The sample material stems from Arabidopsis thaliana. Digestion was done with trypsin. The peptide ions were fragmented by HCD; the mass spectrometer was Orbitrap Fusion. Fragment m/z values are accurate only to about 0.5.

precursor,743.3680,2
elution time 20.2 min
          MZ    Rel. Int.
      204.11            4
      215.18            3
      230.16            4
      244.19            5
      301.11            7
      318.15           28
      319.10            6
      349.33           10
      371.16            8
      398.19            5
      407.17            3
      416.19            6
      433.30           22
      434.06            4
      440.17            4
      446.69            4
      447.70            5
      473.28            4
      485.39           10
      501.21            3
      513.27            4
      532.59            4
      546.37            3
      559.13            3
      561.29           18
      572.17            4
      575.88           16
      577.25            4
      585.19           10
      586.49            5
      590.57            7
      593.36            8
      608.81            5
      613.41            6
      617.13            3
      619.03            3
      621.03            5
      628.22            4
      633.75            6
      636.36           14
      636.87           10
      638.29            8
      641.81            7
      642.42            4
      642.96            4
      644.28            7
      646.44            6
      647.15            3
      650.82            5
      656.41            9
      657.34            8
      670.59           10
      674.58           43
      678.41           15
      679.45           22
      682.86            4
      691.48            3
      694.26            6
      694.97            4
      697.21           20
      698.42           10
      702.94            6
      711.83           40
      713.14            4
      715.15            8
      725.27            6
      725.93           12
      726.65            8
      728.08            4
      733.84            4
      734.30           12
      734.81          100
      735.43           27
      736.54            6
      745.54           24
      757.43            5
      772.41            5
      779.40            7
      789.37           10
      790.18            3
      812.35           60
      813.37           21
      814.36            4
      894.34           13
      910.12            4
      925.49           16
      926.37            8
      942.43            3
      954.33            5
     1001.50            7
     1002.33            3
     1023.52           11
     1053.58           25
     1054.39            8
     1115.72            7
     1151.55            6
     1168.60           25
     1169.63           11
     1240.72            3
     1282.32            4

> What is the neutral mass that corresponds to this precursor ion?
Neutral mass: 1484.721 Da; formula: (m/z − 1.00728) × 2.

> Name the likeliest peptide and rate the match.
VDRNPDDIKDNGK
Estimated confidence: 0.99

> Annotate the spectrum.
y2 = 204.11, y3 = 318.15, y4 = 433.30, y5 = 561.29, y6 = 674.58, y7 = 789.37, y9 = 1001.50, y11^2 = 636.36, b2 = 215.18, b3 = 371.16, b4 = 485.39, b6 = 697.21, b6^2 = 349.33, b7 = 812.35, b8 = 925.49, b9 = 1053.58, b10 = 1168.60, y4-NH3 = 416.19, y6-H2O = 656.41, y7-NH3 = 772.41, b10-NH3 = 1151.55, prec-H2O^2 = 734.81, y7 iso1 = 790.18, b7 iso1 = 813.37, b8 iso1 = 926.37, y9 iso1 = 1002.33, b9 iso1 = 1054.39, b10 iso1 = 1169.63

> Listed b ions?
b2, b3, b4, b6, b7, b8, b9 and b10.